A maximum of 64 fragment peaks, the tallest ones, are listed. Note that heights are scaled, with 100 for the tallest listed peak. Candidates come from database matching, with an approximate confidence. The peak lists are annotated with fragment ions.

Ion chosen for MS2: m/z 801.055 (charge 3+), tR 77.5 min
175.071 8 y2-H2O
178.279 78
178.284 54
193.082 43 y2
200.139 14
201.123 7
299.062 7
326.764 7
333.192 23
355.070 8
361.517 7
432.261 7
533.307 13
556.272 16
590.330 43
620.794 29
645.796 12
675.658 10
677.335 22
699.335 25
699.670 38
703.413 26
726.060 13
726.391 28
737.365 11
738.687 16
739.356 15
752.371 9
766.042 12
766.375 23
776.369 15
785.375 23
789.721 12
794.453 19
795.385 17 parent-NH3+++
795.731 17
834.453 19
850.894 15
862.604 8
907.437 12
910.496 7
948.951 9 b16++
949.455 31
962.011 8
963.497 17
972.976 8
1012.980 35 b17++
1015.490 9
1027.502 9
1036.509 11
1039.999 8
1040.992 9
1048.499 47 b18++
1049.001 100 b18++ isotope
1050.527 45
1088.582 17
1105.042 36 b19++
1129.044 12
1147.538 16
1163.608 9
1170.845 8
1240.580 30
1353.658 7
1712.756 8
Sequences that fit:
* YKEIESTLQDEADRFAQALSS [0.60]
Measured neutral mass: 2400.143 Da

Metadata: Origin (species): Bacillus subtilis subsp. subtilis str. 168. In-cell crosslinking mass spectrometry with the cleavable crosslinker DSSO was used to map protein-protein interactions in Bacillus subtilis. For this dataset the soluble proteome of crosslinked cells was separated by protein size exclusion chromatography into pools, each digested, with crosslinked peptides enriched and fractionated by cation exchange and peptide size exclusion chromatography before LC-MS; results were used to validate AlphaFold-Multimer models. Recorded for this sample: strain: 168; material: cells, soluble proteome; treatment: in-cell crosslinking with DSSO; extract: crosslinked peptides enriched by cation exchange and size exclusion chromatography. Protease used: trypsin. Analysis was carried out on Orbitrap Fusion Lumos.